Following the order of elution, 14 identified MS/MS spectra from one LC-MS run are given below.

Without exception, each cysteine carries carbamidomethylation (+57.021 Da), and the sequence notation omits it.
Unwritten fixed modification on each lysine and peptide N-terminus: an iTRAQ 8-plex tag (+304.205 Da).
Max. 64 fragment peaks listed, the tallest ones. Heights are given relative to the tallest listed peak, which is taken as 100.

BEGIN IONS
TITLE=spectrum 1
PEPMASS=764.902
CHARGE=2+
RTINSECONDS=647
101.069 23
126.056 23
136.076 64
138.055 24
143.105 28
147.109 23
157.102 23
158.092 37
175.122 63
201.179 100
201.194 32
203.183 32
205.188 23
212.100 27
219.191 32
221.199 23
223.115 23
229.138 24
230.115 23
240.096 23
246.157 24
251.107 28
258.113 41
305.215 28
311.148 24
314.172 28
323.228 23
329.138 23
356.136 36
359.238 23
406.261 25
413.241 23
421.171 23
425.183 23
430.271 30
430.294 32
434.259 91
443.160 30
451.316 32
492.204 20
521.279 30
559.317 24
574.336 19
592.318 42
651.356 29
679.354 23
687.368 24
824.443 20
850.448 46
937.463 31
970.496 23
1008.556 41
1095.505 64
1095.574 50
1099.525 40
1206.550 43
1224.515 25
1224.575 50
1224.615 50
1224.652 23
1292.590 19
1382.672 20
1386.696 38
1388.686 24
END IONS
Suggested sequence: ESASYQEALAR
Certainty: 0.99
Runners-up: nothing close
Bonds covered: 10 of 10 | Protein's organism: Rattus norvegicus
Fragment matches: {"y1": 175.122, "y2": 246.157, "y3": 359.238, "y4": 430.271, "y5": 559.317, "y6": 687.368, "y7": 850.448, "y8": 937.463, "b1": 434.259, "b2": 521.279, "b3": 592.318, "b4": 679.354, "b6": 970.496, "b7": 1099.525, "y1-NH3": 158.092, "a1": 406.261, "a4": 651.356, "internal EAL": 314.172, "internal YQE": 421.171, "internal YQEA": 492.204, "imm(Y)": 136.076}

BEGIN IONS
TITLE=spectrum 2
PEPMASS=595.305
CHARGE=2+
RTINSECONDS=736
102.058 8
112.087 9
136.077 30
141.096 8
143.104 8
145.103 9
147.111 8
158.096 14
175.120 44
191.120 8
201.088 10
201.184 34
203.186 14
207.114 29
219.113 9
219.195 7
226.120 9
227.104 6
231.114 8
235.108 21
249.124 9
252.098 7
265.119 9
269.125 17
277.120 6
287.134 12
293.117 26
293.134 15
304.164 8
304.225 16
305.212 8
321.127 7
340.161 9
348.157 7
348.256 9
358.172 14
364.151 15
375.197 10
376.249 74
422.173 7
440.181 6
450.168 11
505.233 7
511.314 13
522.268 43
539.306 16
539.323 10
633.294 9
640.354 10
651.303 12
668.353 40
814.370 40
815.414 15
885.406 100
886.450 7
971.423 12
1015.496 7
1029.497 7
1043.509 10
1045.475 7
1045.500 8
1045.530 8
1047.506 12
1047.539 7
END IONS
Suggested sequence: AYEFAER
Certainty: 0.99
Runners-up: nothing close
Bonds covered: 6 of 6 | Protein's organism: Rattus norvegicus
Fragment matches: {"y1": 175.120, "y2": 304.164, "y3": 375.197, "y4": 522.268, "y5": 651.303, "y6": 814.370, "b1": 376.249, "b2": 539.306, "b3": 668.353, "b4": 815.414, "b5": 886.450, "b6": 1015.496, "y1-NH3": 158.096, "y2-NH3": 287.134, "y3-NH3": 358.172, "y4-NH3": 505.233, "y5-H2O": 633.294, "a1": 348.256, "a2": 511.314, "a3": 640.354, "internal AE": 201.088, "internal FA": 219.113, "internal YEF": 440.181, "imm(R-NH3)": 112.087, "imm(Y)": 136.077, "whole tag": 305.212}

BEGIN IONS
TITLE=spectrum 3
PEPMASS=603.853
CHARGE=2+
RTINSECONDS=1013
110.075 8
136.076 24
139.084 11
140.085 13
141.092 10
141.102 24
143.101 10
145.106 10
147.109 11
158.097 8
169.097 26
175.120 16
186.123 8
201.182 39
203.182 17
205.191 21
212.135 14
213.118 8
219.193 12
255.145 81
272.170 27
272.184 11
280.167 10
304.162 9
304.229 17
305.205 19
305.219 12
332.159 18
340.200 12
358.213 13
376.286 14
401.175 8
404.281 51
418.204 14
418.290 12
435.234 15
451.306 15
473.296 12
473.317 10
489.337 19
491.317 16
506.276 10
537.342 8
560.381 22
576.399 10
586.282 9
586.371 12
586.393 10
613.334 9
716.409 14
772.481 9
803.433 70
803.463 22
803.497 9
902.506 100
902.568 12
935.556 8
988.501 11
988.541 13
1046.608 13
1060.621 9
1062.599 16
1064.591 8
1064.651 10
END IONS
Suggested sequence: VSLPAYPR
Certainty: 0.99
Runners-up: nothing close
Bonds covered: 6 of 7 | Protein's organism: Rattus norvegicus
Fragment matches: {"y1": 175.120, "y2": 272.170, "y3": 435.234, "y4": 506.276, "y6": 716.409, "y7": 803.433, "b1": 404.281, "b2": 491.317, "b5": 772.481, "b6": 935.556, "y2-NH3": 255.145, "y3-NH3": 418.204, "b2-H2O": 473.296, "b3-H2O": 586.393, "a1": 376.286, "a3": 576.399, "internal PAY": 332.159, "imm(Y)": 136.076}

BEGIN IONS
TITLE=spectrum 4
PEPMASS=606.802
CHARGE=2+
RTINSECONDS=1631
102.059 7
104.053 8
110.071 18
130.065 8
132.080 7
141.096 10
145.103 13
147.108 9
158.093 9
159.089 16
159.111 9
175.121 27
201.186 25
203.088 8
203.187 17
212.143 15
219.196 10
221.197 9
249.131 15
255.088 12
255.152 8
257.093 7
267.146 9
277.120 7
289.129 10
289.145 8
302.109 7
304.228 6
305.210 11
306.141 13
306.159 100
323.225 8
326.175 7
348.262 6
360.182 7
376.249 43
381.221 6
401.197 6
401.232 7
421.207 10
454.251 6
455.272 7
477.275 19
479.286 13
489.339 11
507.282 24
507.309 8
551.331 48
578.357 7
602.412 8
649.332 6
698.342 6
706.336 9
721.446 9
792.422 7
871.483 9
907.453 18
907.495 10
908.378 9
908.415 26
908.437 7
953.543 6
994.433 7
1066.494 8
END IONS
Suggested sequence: AMVWDMR
Certainty: 0.98
Runners-up: nothing close
Bonds covered: 5 of 6 | Protein's organism: Rattus norvegicus
Fragment matches: {"y1": 175.121, "y2": 306.159, "y5": 706.336, "b1": 376.249, "b2": 507.282, "b4": 792.422, "b5": 907.453, "y1-NH3": 158.093, "y2-NH3": 289.129, "a1": 348.262, "a2": 479.286, "a3": 578.357, "imm(M)": 104.053, "imm(W)": 159.089, "whole tag": 305.210}

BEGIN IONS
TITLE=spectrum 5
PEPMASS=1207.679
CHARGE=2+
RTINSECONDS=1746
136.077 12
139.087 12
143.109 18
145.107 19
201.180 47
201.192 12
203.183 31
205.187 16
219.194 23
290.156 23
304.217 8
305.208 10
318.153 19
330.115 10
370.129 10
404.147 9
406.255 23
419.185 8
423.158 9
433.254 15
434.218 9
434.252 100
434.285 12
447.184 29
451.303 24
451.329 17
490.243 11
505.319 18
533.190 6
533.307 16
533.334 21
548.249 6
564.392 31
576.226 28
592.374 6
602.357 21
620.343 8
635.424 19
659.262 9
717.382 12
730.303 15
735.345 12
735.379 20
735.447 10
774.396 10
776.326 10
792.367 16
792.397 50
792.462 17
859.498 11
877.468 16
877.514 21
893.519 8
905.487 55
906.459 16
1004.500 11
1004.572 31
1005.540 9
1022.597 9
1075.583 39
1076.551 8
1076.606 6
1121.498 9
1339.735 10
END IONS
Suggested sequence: EVSDGIVAPGYEEEALK
Certainty: 0.99
Runners-up: nothing close
Bonds covered: 11 of 16 | Protein's organism: Rattus norvegicus
Fragment matches: {"y2": 564.392, "y3": 635.424, "y5": 893.519, "b1": 434.252, "b2": 533.334, "b3": 620.343, "b4": 735.379, "b5": 792.397, "b6": 905.487, "b7": 1004.572, "b8": 1075.583, "y1-NH3": 434.285, "y6-NH3": 1005.540, "b4-H2O": 717.382, "b5-H2O": 774.396, "a1": 406.255, "a2": 505.319, "internal PGYE": 447.184, "internal PGYEE": 576.226, "imm(Y)": 136.077, "whole tag": 305.208}

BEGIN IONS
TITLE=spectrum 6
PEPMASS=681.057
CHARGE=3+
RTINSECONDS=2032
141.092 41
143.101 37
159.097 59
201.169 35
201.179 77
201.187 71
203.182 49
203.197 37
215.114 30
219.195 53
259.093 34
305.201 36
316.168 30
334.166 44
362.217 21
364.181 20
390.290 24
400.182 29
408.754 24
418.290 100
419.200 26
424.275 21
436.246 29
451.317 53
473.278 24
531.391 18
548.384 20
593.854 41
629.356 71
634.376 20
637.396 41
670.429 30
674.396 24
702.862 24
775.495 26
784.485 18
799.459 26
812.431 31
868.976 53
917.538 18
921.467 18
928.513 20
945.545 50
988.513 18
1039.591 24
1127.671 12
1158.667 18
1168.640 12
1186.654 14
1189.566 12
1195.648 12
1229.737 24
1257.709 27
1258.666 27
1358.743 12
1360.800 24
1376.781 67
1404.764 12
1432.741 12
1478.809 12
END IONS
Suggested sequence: ILREEGPSAFWK
Certainty: 0.99
Runners-up: nothing close
Bonds covered: 7 of 11 | Protein's organism: Rattus norvegicus
Fragment matches: {"y1": 451.317, "y2": 637.396, "y6": 1039.591, "y11²⁺": 812.431, "b1": 418.290, "b2": 531.391, "b8": 1186.654, "b9": 1257.709, "b9²⁺": 629.356, "b10": 1404.764, "b8-H2O": 1168.640, "a8": 1158.667, "a10": 1376.781}

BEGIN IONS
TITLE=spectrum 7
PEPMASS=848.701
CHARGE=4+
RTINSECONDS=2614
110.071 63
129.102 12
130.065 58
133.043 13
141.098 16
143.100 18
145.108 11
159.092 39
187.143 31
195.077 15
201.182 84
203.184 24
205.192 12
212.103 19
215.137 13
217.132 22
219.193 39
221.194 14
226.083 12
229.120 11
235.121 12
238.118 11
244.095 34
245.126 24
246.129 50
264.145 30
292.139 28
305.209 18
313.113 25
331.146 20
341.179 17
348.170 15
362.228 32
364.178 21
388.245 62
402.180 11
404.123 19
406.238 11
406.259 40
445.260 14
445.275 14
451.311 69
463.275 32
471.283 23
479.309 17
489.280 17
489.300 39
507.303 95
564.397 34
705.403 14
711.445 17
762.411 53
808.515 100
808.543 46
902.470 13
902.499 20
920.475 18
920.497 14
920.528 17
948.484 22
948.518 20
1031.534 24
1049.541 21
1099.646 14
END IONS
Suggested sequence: TTPTGWTLDQCIQTGVDNPGHPFIK
Certainty: 0.90
Runners-up: nothing close
Bonds covered: 8 of 24 | Protein's organism: Rattus norvegicus
Fragment matches: {"y1": 451.311, "y2": 564.397, "y4": 808.515, "y7": 1099.646, "b1": 406.259, "b2": 507.303, "b4": 705.403, "b7": 1049.541, "b7-H2O": 1031.534, "a2": 479.309, "internal PGH": 292.139, "internal QCI": 402.180, "internal DQC": 404.123, "imm(H)": 110.071, "imm(C(cam))": 133.043, "imm(W)": 159.092, "whole tag": 305.209}

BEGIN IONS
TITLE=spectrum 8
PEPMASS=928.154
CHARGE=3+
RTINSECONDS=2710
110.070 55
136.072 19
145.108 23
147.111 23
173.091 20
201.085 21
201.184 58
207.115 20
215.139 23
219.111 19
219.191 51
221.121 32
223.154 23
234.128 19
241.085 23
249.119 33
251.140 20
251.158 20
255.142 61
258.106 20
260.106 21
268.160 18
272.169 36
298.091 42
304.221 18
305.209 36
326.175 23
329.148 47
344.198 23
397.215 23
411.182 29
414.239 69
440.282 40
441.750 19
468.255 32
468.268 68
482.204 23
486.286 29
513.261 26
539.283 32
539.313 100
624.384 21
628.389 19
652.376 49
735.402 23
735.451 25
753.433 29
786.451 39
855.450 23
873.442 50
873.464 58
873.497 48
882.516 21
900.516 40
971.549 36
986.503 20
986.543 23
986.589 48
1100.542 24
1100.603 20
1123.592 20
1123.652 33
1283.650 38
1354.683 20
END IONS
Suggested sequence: YALTFAEAQEACHLSSATIAAPR
Certainty: 0.99
Runners-up: nothing close
Bonds covered: 14 of 22 | Protein's organism: Rattus norvegicus
Fragment matches: {"y2": 272.169, "y4": 414.239, "y6": 628.389, "y8": 786.451, "y9": 873.464, "y10": 986.543, "y12": 1283.650, "y13": 1354.683, "b1": 468.268, "b2": 539.313, "b4": 753.433, "b5": 900.516, "b6": 971.549, "b7": 1100.603, "y2-NH3": 255.142, "y4-NH3": 397.215, "b5-H2O": 882.516, "a1": 440.282, "internal CHL": 411.182, "imm(H)": 110.070, "whole tag": 305.209}

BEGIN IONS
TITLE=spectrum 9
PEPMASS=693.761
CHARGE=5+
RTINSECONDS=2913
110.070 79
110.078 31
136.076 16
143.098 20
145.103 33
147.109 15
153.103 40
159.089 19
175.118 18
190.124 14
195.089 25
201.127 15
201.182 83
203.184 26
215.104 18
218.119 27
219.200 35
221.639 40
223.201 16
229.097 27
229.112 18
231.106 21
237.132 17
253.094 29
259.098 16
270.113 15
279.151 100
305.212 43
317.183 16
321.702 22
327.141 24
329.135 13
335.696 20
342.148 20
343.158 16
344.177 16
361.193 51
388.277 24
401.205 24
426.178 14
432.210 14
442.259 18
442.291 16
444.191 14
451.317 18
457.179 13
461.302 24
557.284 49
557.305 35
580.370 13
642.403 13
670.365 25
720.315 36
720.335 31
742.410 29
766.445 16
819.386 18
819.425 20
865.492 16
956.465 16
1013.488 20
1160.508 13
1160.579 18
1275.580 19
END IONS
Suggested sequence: HDIIGEFKVPMNTVDFGHVTEEWR
Certainty: 0.90
Runners-up: nothing close
Bonds covered: 10 of 23 | Protein's organism: Rattus norvegicus
Fragment matches: {"y1": 175.118, "y2": 361.193, "y5": 720.335, "y6": 819.386, "y7": 956.465, "y8": 1013.488, "y10": 1275.580, "b1²⁺": 221.639, "b2": 557.305, "b2²⁺": 279.151, "b3²⁺": 335.696, "y2-NH3": 344.177, "y6-H2O²⁺": 401.205, "b8-NH3²⁺": 766.445, "internal PMNT": 444.191, "imm(H)": 110.070, "imm(W)": 159.089, "whole tag": 305.212}

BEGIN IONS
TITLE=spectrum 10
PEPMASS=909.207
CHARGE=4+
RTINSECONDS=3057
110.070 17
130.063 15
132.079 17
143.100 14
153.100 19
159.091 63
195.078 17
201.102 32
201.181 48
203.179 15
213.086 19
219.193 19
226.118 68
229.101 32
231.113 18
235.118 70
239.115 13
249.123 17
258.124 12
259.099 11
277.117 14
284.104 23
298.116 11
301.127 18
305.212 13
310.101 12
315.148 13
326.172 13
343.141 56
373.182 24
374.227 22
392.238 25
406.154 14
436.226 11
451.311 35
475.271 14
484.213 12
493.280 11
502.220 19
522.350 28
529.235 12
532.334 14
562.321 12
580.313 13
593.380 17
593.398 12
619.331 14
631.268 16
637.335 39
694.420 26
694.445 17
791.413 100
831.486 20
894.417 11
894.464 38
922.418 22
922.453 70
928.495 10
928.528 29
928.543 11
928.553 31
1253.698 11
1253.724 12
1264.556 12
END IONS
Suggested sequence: STSGPGMPMNWPQFEEWNPDLPHTAAK
Certainty: 0.90
Runners-up: nothing close
Bonds covered: 13 of 26 | Protein's organism: Rattus norvegicus
Fragment matches: {"y1": 451.311, "y2": 522.350, "y3": 593.398, "y4": 694.445, "y5": 831.486, "y6": 928.553, "y9": 1253.724, "b1": 392.238, "b2": 493.280, "b3": 580.313, "b4": 637.335, "b6": 791.413, "b7": 922.453, "b2-H2O": 475.271, "b3-H2O": 562.321, "b4-H2O": 619.331, "a7": 894.464, "internal PMN": 343.141, "internal PQF": 373.182, "internal FEE": 406.154, "internal PQFEE": 631.268, "imm(H)": 110.070, "imm(W)": 159.091, "whole tag": 305.212}

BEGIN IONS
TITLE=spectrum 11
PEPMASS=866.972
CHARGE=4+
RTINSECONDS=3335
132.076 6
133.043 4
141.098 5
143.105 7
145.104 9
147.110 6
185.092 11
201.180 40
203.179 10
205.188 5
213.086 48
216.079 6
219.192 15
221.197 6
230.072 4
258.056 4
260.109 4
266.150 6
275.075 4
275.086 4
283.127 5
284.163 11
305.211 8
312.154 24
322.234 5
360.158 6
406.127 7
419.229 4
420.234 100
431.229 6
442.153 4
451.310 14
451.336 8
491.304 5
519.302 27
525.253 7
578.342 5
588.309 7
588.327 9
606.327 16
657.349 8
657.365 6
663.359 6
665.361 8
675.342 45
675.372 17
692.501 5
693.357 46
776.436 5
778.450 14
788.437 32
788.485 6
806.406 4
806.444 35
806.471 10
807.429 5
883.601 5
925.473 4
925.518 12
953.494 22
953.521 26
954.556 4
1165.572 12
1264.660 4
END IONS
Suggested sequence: DVSSLFPDVVNCMQTDNLELKK
Certainty: 0.90
Runners-up: nothing close
Bonds covered: 11 of 21 | Protein's organism: Rattus norvegicus
Fragment matches: {"y1": 451.310, "y2": 883.601, "y11³⁺": 663.359, "b1": 420.234, "b2": 519.302, "b3": 606.327, "b4": 693.357, "b5": 806.444, "b6": 953.521, "b8": 1165.572, "b9": 1264.660, "b3-H2O": 588.327, "b4-H2O": 675.342, "b5-H2O": 788.437, "a2": 491.304, "a3": 578.342, "a5": 778.450, "a6": 925.518, "internal PDV": 312.154, "imm(C(cam))": 133.043, "whole tag": 305.211}

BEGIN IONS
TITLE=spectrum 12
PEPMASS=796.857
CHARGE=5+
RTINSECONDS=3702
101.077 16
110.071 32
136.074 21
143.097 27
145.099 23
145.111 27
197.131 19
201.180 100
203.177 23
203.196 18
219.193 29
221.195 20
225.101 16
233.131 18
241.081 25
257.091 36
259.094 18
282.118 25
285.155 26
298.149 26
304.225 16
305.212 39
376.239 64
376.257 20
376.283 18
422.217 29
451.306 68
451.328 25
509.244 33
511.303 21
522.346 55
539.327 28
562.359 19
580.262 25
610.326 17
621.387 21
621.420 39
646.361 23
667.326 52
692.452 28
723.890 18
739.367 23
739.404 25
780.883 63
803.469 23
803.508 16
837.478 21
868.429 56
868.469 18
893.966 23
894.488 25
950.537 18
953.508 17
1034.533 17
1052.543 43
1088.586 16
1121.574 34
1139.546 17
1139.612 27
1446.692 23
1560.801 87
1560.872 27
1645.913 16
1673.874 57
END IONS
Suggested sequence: AYAEELASHGLNIILISQEEEKLQAVAK
Certainty: 0.90
Runners-up: nothing close
Bonds covered: 12 of 27 | Protein's organism: Rattus norvegicus
Fragment matches: {"y2": 522.346, "y3": 621.420, "y4": 692.452, "b1": 376.257, "b4": 739.404, "b5": 868.429, "b7": 1052.543, "b10²⁺": 667.326, "b11²⁺": 723.890, "b12": 1560.801, "b13": 1673.874, "b15²⁺": 950.537, "y5-NH3": 803.508, "b7-H2O": 1034.533, "b8-H2O": 1121.574, "internal SHG": 282.118, "internal GLN": 285.155, "imm(H)": 110.071, "imm(Y)": 136.074, "whole tag": 305.212}

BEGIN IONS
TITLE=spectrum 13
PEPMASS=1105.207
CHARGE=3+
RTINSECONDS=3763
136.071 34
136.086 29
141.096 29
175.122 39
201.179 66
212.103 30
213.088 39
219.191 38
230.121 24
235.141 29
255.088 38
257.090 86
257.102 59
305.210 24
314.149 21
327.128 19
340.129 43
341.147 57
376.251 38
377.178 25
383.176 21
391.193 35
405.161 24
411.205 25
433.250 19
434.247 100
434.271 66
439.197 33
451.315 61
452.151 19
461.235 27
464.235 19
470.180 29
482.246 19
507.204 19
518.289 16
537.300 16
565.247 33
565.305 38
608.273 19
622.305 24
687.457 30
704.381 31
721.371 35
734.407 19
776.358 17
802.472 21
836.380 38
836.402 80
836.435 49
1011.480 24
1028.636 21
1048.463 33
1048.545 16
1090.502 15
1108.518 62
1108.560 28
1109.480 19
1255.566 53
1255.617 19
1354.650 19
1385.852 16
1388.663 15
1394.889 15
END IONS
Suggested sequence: EMGVDPDQETYINYVFPCFGSVQSAR
Certainty: 0.90
Runners-up: nothing close
Bonds covered: 9 of 25 | Protein's organism: Rattus norvegicus
Fragment matches: {"y1": 175.122, "y7": 704.381, "y9": 1011.480, "y10": 1108.518, "y11": 1255.566, "y12": 1354.650, "b1": 434.247, "b2": 565.305, "b5": 836.402, "y10-H2O": 1090.502, "a2": 537.300, "internal PDQ": 341.147, "internal NYV": 377.178, "internal FPC": 405.161, "whole tag": 305.210}

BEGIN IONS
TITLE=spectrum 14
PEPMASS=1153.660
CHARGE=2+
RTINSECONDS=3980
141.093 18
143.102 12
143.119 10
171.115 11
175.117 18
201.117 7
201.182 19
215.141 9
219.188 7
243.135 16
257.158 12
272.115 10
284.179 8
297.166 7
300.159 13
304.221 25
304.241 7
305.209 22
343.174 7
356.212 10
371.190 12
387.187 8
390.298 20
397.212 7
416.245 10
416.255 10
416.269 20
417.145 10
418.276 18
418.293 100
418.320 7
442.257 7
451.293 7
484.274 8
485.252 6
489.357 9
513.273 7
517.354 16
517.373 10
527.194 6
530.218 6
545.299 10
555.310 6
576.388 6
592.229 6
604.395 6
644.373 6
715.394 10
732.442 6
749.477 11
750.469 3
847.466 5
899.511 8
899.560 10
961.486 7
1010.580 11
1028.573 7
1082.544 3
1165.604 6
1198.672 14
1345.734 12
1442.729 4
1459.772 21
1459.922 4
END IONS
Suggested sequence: LVSQDNFGLELAAVEAAVR
Certainty: 0.99
Runners-up: nothing close
Bonds covered: 15 of 18 | Protein's organism: Rattus norvegicus
Fragment matches: {"y1": 175.117, "y4": 416.255, "y5": 545.299, "y6": 644.373, "y7": 715.394, "y9": 899.511, "y10": 1028.573, "y12": 1198.672, "y13": 1345.734, "y14": 1459.772, "b1": 418.293, "b2": 517.373, "b3": 604.395, "b4": 732.442, "b5": 847.466, "b8": 1165.604, "y2-NH3": 257.158, "y10-H2O": 1010.580, "y14-NH3": 1442.729, "a1": 390.298, "a2": 489.357, "a3": 576.388, "internal LEL": 356.212, "internal AAVE": 371.190, "whole tag": 305.209}

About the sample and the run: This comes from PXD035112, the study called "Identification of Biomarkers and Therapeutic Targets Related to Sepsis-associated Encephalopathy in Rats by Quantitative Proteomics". In terms of species, the sample is from Rattus norvegicus. The study looks for brain proteins altered in sepsis-associated encephalopathy in a rat model. Rats got cecal ligation and puncture (CLP) or sham surgery, whole brains were taken 24 h later, and pooled brain lysates from both groups were compared by isobaric-labelled quantitative proteomics. Experimental condition: strain: Sprague-Dawley; material: whole brain tissue; time: 24 h after surgery; mixed groups: cecal ligation and puncture sepsis and sham surgery. Peptides were produced with trypsin as the protease. The mass spectrometer used for acquisition was TripleTOF 5600.